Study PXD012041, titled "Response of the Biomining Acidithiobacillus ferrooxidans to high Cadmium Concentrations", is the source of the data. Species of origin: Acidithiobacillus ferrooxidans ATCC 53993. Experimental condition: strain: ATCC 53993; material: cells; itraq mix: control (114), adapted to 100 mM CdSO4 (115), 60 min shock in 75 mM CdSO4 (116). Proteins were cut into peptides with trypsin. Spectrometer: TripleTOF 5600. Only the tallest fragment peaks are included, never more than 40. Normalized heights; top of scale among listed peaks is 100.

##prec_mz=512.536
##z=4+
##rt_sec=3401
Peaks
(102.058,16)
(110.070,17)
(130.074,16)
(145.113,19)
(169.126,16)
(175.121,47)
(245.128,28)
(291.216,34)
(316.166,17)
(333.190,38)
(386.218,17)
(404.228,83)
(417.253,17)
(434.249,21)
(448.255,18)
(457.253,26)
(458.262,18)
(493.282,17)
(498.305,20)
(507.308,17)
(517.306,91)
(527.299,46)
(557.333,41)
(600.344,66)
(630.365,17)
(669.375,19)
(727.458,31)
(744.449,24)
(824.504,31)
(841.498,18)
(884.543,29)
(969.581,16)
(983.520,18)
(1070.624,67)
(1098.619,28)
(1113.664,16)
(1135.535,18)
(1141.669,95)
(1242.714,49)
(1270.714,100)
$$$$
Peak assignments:
175.121: y1
333.190: y3
404.228: y4
517.306: y5
507.308: b7^2
1070.624: b8
1141.669: b9
1270.714: b10
245.128: y2-NH3
316.166: y3-NH3
386.218: y4-H2O
600.344: y6-CH4SO
727.458: b4-NH3
824.504: b5-NH3
498.305: b7-H2O^2
527.299: b8-NH3^2
1242.714: a10
Possible sequences:
  [+144.1021]-K[+144.1021]GRNPATGAEIM[+15.9949]IAASR: 0.99
Modifications: an iTRAQ 4-plex tag on the N-terminus, an iTRAQ 4-plex tag on K1 and oxidation on M12 | Calculated mass: 2046.1248 Da | Matched intensity: 64% | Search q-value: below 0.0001 | Taxon: Acidithiobacillus ferrooxidans | Measured neutral mass: 2046.115 Da | Stretches of unproven order: K1-T7, I11-M12, A15-S16